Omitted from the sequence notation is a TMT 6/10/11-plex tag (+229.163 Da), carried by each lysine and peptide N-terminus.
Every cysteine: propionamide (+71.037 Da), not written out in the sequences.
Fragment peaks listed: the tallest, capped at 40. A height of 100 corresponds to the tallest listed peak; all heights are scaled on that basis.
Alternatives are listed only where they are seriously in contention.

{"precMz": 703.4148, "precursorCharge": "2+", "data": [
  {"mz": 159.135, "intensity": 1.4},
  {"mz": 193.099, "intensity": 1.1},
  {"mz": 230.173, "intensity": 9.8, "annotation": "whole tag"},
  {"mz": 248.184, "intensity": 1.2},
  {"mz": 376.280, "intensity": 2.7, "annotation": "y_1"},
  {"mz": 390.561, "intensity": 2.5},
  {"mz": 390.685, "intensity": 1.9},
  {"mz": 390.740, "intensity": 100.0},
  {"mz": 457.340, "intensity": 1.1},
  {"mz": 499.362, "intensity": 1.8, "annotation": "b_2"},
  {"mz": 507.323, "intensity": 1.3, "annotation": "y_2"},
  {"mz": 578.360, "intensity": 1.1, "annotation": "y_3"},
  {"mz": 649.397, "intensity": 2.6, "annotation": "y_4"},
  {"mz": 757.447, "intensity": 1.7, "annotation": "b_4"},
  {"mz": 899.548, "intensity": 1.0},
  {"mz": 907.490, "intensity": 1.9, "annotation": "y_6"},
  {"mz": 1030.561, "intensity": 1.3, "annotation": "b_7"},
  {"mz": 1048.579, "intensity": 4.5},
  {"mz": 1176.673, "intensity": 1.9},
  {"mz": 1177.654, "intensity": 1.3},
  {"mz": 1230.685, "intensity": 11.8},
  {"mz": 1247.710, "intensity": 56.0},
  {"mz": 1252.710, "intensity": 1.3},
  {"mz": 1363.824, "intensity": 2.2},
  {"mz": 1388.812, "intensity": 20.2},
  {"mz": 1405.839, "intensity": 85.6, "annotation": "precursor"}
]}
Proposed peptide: LREEAAMK [fairly high, 90%]
Modifications: only the fixed ones; Calculated mass: 1404.8165 Da; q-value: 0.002; Source protein: Protein FAM162A (Fam162a, Q9D6U8); Position in protein: 144-151; Taxon: Mus musculus; Observed mass: 1404.815 Da; Order taken from the database: L1-R2

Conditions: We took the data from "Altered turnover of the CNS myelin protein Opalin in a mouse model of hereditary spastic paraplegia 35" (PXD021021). The sample was taken from Mus musculus. The sample: material: brain myelin; mixed conditions: wild type and FA2H knockout at 6, 13 and 17 months. The protein sample was treated with trypsin for digestion. Instrument of acquisition: LTQ Orbitrap Velos. Processing: isotope clusters collapsed and converted to charge 1; other peaks left as measured.